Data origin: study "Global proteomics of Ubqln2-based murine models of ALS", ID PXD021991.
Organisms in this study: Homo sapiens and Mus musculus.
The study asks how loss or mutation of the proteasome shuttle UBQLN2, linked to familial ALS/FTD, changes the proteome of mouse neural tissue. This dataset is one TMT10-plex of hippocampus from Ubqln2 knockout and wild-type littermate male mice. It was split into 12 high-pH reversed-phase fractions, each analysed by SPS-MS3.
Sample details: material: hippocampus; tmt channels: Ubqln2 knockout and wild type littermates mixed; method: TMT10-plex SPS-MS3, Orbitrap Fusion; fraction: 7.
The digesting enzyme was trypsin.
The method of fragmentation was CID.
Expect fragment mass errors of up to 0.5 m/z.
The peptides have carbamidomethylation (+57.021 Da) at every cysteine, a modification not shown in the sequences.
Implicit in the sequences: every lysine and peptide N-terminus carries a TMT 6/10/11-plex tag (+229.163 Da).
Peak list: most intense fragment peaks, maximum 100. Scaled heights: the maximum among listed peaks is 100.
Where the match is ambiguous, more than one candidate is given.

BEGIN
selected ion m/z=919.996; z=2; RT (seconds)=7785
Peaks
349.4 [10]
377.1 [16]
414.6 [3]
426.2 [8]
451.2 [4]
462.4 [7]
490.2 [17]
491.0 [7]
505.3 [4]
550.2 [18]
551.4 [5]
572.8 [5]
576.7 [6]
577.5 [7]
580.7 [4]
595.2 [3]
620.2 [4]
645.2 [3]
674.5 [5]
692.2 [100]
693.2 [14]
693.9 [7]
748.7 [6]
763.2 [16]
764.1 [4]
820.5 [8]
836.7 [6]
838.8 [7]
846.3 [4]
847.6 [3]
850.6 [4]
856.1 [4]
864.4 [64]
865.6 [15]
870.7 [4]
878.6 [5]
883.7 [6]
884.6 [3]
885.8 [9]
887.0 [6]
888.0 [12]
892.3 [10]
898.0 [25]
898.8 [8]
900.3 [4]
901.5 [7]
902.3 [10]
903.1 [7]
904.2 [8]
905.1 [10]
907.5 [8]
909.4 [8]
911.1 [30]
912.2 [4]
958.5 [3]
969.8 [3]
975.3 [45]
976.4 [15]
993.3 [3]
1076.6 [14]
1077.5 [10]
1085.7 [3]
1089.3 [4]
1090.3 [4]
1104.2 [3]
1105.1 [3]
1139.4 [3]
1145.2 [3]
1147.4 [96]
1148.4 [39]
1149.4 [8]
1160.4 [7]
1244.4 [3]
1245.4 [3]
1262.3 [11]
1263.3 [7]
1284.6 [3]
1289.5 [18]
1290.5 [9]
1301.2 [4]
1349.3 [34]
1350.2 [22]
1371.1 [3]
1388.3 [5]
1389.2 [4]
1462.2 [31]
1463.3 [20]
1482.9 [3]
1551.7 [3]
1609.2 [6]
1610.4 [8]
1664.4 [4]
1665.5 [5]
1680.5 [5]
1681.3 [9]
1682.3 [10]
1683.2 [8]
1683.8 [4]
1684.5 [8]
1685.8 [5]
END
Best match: FISDATPQAEVYLR, probability 0.99
Modified residues: only the fixed ones
Molecular formula: C81[13C]4H132N19[15N]O25
Calculated monoisotopic mass: 1837.9777 Da
Share of listed intensity explained: 50%
Cleavages seen: 9 of 13
Protein's organism: Mus musculus
Stretches of unproven order: S3-D4, P7-A9, L13-R14
Annotation:
692.2,b4
1147.4,y10
864.4,b6
975.3,y8
1148.4,y10 isotope
911.1,prec-H2O^2
550.2,y4
1289.5,b10
490.2,b2
763.2,b5
377.1,b1
976.4,y8 isotope
1076.6,y9
693.2,b4 isotope
1077.5,y9 isotope
1290.5,b10 isotope
1160.4,b9
491.0,b2 isotope
846.3,b6-H2O
764.1,b5 isotope
451.2,y3
1245.4,y11-NH3
1551.7,b12
1244.4,y11-H2O